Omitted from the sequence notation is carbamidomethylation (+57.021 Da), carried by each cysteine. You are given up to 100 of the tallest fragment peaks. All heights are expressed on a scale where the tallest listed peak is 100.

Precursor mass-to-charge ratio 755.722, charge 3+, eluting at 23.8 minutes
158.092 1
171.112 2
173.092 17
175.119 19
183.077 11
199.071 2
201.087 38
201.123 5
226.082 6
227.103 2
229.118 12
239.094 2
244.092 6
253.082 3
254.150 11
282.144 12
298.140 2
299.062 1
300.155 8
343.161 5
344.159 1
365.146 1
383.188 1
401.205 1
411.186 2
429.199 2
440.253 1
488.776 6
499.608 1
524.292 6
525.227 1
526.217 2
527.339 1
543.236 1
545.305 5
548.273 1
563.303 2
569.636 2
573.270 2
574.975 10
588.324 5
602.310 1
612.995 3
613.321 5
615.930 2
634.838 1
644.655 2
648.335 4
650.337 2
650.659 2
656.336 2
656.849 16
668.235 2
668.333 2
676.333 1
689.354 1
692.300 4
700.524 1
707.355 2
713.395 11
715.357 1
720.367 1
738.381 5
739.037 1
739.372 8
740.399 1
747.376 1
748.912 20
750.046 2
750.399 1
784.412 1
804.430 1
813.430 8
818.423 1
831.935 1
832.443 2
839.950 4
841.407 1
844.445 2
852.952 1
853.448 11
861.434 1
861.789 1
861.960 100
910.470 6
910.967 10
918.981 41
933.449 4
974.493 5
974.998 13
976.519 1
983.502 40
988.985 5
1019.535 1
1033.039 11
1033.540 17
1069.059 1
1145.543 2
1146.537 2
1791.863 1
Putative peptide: EAVENPEALHQAPHNTPVRR
Confidence: 0.99
Lower-ranked matches: none in contention
PTMs: none
Chemical formula: C96H153N33O31
Theoretical neutral mass: 2264.1410 Da
Explained intensity: 79%
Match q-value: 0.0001
Species: Moorella thermoacetica
Measured neutral mass: 2264.144 Da
Assigned peaks: y1-NH3 at 158.092 | int. AV at 171.112 | a2 at 173.092 | y1 at 175.119 | b2-H2O at 183.077 | b2 at 201.087 | int. VE-CO at 201.123 | int. EN-H2O at 226.082 | int. PE at 227.103 | int. VE at 229.118 | int. EN at 244.092 | b3-H2O at 282.144 | int. PEA at 298.140 | b3 at 300.155 | int. VEN at 343.161 | a4 at 401.205 | b4-H2O at 411.186 | b4 at 429.199 | y7++ at 440.253 | y8++ at 488.776 | y9++ at 524.292 | b5-H2O at 525.227 | b5-NH3 at 526.217 | y4 at 527.339 | b5 at 543.236 | y10++ at 588.324 | y11-NH3++ at 648.335 | y11++ at 656.849 | y12++ at 713.395 | y13-NH3++ at 740.399 | y13++ at 748.912 | precursor-NH3+++ at 750.046 | y14-H2O++ at 804.430 | y14++ at 813.430 | y15-H2O++ at 852.952 | y15-NH3++ at 853.448 | y15++ at 861.960 | y16-NH3++ at 910.470 | y16-NH3++ 13C at 910.967 | y16++ at 918.981 | y17-H2O++ at 974.493 | y17-NH3++ at 974.998 | y17++ at 983.502 | y18++ at 1033.039 | y18++ 13C at 1033.540

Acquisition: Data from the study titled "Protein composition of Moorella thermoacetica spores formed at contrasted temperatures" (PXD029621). Taxon: Moorella thermoacetica ATCC 39073. The study asks how sporulation temperature affects the structure and protein composition of Moorella thermoacetica spores. Spores were produced at the optimal (55 °C) or low-limit (45 °C) temperature, and total spore protein extracts were compared by label-free shotgun proteomics on three biological replicates per temperature. Conditions of this sample: strain: ATCC 39073; material: spores; treatment: sporulation at 55 °C; medium: meat liver agar; extract: total spore protein extract. Protein digestion was performed with trypsin. MS/MS on Exactive Plus, fragmentation by HCD.